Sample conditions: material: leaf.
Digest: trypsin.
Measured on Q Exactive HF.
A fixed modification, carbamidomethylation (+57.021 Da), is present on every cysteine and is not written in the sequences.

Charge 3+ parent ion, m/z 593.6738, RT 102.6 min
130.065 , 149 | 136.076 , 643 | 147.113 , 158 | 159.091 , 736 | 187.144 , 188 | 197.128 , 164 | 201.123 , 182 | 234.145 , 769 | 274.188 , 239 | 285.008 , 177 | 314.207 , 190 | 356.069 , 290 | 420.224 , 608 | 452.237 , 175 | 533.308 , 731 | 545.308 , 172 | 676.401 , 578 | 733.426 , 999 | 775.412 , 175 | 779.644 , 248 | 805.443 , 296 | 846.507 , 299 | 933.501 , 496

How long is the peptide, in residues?
A total of 15 residues.

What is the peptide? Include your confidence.
KYGLTLEQLSILWSK
How sure: fairly confident
Not ruled out: KYGLTLEQLSLLWSK - doubtful

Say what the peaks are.
733.426	y(6)
234.145	y(2)
159.091	immonium W
533.308	y(4)
136.076	immonium Y
420.224	y(3)
676.401	b(6)
933.501	b(8)
846.507	y(7)
805.443	b(7)
314.207	LSI internal
201.123	LS internal
545.308	b(5)-H2O
147.113	y(1)

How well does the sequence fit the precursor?
The m/z should be 593.6732 in theory, so the error is +1.0 ppm.